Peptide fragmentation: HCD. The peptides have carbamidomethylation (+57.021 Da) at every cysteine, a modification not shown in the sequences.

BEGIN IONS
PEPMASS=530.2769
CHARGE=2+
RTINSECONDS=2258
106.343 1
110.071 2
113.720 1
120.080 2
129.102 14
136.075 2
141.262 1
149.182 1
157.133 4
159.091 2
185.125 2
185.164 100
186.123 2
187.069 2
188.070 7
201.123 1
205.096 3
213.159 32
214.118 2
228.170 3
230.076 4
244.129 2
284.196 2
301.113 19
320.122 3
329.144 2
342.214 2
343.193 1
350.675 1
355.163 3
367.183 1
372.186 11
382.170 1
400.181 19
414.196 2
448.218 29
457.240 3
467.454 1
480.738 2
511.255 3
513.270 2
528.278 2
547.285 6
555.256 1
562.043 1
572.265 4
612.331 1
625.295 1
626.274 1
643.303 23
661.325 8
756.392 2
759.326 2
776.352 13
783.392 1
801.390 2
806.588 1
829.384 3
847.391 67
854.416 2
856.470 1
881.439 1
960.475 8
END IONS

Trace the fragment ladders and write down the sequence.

Precursor m/z = 530.2769, charge = 2+, neutral mass = 1058.539 Da.

The y ions, taken from the C-terminus, build up from water plus a proton (19.018):
y1 205.096: +186.078 = W
y2 320.122: +115.026 = D
y3 448.218: +128.096 = K
y4 547.285: +99.067 = V
y5 661.325: +114.040 = N
y6 776.352: +115.027 = D
y7 847.391: +71.039 = A
y8 960.475: +113.084 = L/I
Between the last y ion and the whole peptide (MH+): 99.07 = V

The b series is read from the N-terminus and starts from a proton (1.007):
b2 213.159: +212.152 = a gap that may be L/I + V (this step gives no order)
b3 284.196: +71.037 = A
b5 513.270: +229.074 = a gap that may be D + N (this step gives no order)
b6 612.331: +99.061 = V
Last b -> MH+ - H2O (whole peptide): 429.20 = a gap, not read here

Peptide: VIADNVKDW | calculated mass: 1058.540 Da. The steps do not tell L from I, so the letters chosen there are not shown by the ladders.

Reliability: confident, 99%
Annotation: a2 = 185.164 | y7 = 847.391 | b2 = 213.159 | y3 = 448.218 | int ADN = 301.113 | int ADNV = 400.181 | y6 = 776.352 | y8 = 960.475 | y5 = 661.325 | y4 = 547.285 | int DN = 230.076 | int DNVK = 457.240 | y2 = 320.122 | int VK = 228.170 | y1 = 205.096 | y7-H2O = 829.384 | b5 = 513.270 | int NV-CO = 186.123 | b3 = 284.196 | int KD = 244.129 | int AD = 187.069 | imm(W) = 159.091 | y8²⁺ = 480.738 | int NVK = 342.214 | y6-NH3 = 759.326 | int NV = 214.118 | int DNV = 329.144 | int IADN = 414.196 | b6 = 612.331